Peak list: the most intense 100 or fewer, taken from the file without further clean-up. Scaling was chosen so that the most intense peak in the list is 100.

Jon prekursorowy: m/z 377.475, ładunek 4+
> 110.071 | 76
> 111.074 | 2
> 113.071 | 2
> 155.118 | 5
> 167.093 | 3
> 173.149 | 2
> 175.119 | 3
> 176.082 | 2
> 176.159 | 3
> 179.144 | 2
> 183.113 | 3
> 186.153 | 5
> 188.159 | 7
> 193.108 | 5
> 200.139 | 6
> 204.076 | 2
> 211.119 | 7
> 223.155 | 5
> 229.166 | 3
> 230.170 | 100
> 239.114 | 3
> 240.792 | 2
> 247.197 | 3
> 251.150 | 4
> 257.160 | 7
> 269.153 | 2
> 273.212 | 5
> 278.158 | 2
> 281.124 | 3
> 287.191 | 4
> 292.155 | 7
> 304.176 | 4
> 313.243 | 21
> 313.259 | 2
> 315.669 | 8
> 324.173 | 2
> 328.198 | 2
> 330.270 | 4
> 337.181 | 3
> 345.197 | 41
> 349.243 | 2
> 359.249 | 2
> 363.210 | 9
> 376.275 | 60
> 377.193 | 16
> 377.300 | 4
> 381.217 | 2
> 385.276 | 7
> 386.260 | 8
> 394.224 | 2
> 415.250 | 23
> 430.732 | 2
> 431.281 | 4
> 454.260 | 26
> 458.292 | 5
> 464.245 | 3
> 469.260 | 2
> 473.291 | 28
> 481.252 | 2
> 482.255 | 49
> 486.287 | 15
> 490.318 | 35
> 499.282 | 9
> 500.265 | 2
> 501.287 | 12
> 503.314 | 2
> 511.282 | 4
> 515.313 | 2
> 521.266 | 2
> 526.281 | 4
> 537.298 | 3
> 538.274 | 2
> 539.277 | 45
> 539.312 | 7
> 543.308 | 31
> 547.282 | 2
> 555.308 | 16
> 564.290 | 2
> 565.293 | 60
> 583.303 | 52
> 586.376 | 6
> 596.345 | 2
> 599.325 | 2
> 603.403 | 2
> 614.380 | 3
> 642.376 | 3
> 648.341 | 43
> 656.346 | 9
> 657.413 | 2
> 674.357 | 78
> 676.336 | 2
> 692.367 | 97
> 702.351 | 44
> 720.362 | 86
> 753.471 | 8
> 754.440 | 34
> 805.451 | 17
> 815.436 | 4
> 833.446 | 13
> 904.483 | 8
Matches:
  (+229.16)-DHTHLALNK(+229.16) (99%)
Mods: a TMT 6/10/11-plex tag on the N-terminus and a TMT 6/10/11-plex tag on K9
Chemical formula: C61[13C]8H113N17[15N]2O18
Calculated mass: 1505.8720 Da
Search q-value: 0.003
Measured neutral mass: 1505.871 Da
Stretches of unproven order: N8-K9
Fragment assignments: y2 490.318, y3 603.403, y7^4 257.160, b1 345.197, b2 482.255, b3 583.303, b3^2 292.155, b4 720.362, b4^3 240.792, b5 833.446, b6 904.483, y1-NH3 359.249, y2-NH3 473.291, y3-NH3 586.376, y4-NH3 657.413, b2-H2O 464.245, b3-H2O 565.293, b4-H2O 702.351, b5-H2O 815.436, a2 454.260, a3 555.308, a4 692.367, a5 805.451, HT-CO internal 211.119, HL-CO internal 223.155, HT internal 239.114, HL internal 251.150, immonium H 110.071, intact tag 230.170, immonium H iso1 111.074

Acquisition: Enzyme: trypsin. Analysis was carried out on Orbitrap Fusion Lumos.